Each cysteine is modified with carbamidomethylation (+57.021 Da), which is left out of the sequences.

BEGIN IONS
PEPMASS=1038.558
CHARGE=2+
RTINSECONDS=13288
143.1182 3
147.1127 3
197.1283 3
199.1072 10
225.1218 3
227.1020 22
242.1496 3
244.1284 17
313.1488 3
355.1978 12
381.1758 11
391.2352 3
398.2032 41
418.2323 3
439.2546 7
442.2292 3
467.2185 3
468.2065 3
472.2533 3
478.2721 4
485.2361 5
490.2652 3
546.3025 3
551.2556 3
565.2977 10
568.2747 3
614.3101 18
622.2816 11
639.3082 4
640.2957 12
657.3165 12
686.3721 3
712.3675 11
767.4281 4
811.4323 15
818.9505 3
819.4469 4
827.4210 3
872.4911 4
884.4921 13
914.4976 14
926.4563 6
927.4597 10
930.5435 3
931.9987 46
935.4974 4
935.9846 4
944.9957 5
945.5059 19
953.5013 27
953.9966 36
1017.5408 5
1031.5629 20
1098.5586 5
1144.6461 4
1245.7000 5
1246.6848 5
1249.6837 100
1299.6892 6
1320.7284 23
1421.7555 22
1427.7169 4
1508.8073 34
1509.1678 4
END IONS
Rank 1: [Carbamyl]-AVPEKSTAPLLDVFSSMLK - high, 99%
Modifications: carbamylation on the N-terminus
Intensity explained: 46%
Observed mass: 2075.101 Da
Fragment ions: 1249.6837 y11 | 931.9987 y17^2 | 1508.8073 y14 | 1320.7284 y12 | 1421.7555 y13 | 614.3101 internal PEKSTA | 811.4323 y7 | 355.1978 internal PEK | 712.3675 y6 | 565.2977 y5 | 439.2546 internal PLLD | 926.4563 y8 | 819.4469 y15^2+i | 478.2721 y4 | 147.1127 y1 | 818.9505 y15^2 | 391.2352 y3 | 442.2292 internal PEKS | 827.4210 b8

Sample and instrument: The material is from Homo sapiens. The digestion used trypsin. Acquired with HCD fragmentation.